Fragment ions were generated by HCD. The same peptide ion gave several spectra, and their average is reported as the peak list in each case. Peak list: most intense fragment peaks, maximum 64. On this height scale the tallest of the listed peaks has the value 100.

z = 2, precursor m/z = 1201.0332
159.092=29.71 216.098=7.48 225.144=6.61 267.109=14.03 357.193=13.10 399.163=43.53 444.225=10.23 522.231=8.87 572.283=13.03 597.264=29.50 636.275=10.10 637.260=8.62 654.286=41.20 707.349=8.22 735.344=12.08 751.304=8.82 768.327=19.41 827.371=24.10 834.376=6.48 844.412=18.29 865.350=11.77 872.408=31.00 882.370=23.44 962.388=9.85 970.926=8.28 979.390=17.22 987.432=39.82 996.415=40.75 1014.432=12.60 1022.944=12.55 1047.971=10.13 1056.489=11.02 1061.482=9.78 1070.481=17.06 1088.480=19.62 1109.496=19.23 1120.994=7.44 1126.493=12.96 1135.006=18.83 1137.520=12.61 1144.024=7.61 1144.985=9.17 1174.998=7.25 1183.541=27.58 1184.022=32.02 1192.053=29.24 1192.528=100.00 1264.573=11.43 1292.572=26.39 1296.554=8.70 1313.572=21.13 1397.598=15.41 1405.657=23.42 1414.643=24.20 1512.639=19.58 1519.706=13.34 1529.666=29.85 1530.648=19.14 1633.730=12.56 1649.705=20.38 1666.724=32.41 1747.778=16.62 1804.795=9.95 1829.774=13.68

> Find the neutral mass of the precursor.
Mass (neutral) 2400.052 Da, computed as (m/z − 1.00728) × 2.

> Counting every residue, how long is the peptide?
Length: 21 residues.

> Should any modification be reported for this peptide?
No, none to report.

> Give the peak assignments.
y3 at 399.163 | y5 at 597.264 | y6 at 654.286 | y7 at 768.327 | y8 at 882.370 | y9 at 996.415 | y10 at 1109.496 | y12 at 1313.572 | y13 at 1414.643 | y14 at 1529.666 | y15 at 1666.724 | y16 at 1829.774 | y18++ at 1022.944 | b3 at 357.193 | b4 at 444.225 | b5 at 572.283 | b6 at 735.344 | b7 at 872.408 | b8 at 987.432 | b9 at 1088.480 | b11 at 1292.572 | b12 at 1405.657 | b13 at 1519.706 | b14 at 1633.730 | b15 at 1747.778 | b16 at 1804.795 | b19++ at 1070.481 | b20++ at 1135.006 | y6-H2O at 636.275 | y6-NH3 at 637.260 | y7-NH3 at 751.304 | y8-NH3 at 865.350 | y12-NH3 at 1296.554 | y13-NH3 at 1397.598 | y14-NH3 at 1512.639 | y15-NH3 at 1649.705 | y17-NH3++ at 970.926 | y18-NH3++ at 1014.432 | b19-H2O++ at 1061.482 | b20-NH3++ at 1126.493 | a6 at 707.349 | a7 at 844.412 | a11 at 1264.573 | precursor-NH3++ at 1192.528 | int SQ at 216.098 | int HE at 267.109 | Imm-W at 159.092 | y14 13C at 1530.648

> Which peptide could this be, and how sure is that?
LGWSQYHDTGFINNNGPTHEN - 99%

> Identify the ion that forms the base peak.
m/z 1192.528: precursor-NH3++, the whole peptide after loss of ammonia.